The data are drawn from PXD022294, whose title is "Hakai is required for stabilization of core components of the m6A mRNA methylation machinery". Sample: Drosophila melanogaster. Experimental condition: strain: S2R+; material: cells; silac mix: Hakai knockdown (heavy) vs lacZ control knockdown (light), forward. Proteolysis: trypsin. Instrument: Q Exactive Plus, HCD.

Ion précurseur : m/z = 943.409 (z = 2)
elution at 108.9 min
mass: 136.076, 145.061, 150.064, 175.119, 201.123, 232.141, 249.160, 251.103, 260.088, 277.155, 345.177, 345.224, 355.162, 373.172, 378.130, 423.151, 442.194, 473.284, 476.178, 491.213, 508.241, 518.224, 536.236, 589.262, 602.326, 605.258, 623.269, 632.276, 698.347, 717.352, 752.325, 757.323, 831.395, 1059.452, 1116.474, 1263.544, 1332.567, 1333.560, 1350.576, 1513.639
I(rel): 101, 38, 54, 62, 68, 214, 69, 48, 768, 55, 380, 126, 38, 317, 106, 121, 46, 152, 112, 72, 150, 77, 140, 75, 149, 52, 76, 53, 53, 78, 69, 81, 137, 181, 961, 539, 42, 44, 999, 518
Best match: SGDIYSFGC[Nethylmaleimide]NDEGALGR
Confidence: 99%
Modifications: N-ethylmaleimide on C9 | Elemental formula: C79H116N22O30S | Calculated monoisotopic mass: 1884.7948 Da | Bond coverage: 14 of 16 | Taxon: Drosophila melanogaster | Measured neutral mass: 1884.803 Da | Residues the ladder does not order: S1-G2, G13-A14
Identified fragments: 175.119 y1, 232.141 y2, 345.224 y3, 473.284 y5, 602.326 y6, 717.352 y7, 831.395 y8, 1059.452 y9, 1116.474 y10, 1263.544 y11, 632.276 y11²⁺, 1350.576 y12, 1513.639 y13, 757.323 y13²⁺, 145.061 b2, 260.088 b3, 373.172 b4, 536.236 b5, 623.269 b6, 1332.567 y12-H2O, 1333.560 y12-NH3, 355.162 b4-H2O, 518.224 b5-H2O, 605.258 b6-H2O, 752.325 b7-H2O, 345.177 a4, 508.241 a5, 249.160 int. IY-CO, 251.103 int. YS, 277.155 int. IY, 136.076 imm. Y